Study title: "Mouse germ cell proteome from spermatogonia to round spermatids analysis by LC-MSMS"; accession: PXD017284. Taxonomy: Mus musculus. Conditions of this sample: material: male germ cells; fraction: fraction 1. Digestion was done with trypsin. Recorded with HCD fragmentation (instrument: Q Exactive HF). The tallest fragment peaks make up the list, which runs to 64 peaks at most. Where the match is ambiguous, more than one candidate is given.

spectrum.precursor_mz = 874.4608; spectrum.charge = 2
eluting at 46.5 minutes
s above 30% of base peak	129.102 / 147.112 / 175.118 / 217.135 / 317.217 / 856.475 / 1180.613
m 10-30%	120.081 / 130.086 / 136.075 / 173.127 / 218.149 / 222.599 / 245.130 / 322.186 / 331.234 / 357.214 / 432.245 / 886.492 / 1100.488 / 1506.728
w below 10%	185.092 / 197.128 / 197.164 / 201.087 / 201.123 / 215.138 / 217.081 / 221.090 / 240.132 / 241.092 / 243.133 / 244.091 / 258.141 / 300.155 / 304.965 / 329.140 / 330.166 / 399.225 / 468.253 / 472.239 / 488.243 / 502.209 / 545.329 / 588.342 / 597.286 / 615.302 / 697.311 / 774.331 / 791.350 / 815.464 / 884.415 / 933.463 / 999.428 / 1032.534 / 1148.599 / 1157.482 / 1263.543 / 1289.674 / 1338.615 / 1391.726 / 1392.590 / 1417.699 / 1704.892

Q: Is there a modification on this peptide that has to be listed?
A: Yes, list deamidation on N3.

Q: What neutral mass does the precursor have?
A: Applying (m/z − 1.00728) × 2 yields 1746.907 Da.

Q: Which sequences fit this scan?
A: KIN[Deamidated]DQYVAVQGAELAK
Confidence in the match: high

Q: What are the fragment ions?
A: {"y1-H2O": 129.102, "y1-NH3": 130.086, "Y immonium": 136.075, "y1": 147.112, "y2-NH3": 201.123, "y2": 218.149, "y3": 331.234, "b3": 357.214, "y8-H2O 2+": 399.225, "b4": 472.239, "y6": 588.342, "y8": 815.464, "y9": 886.492, "b8": 933.463, "b9": 1032.534, "y13": 1391.726, "b13": 1417.699, "y14": 1506.728}

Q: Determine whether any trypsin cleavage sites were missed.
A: 1 left uncut: after K1.

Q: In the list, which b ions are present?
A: b3, b4, b8, b9 and b13.

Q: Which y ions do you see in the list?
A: y1, y2, y3, y6, y8, y9, y13 and y14.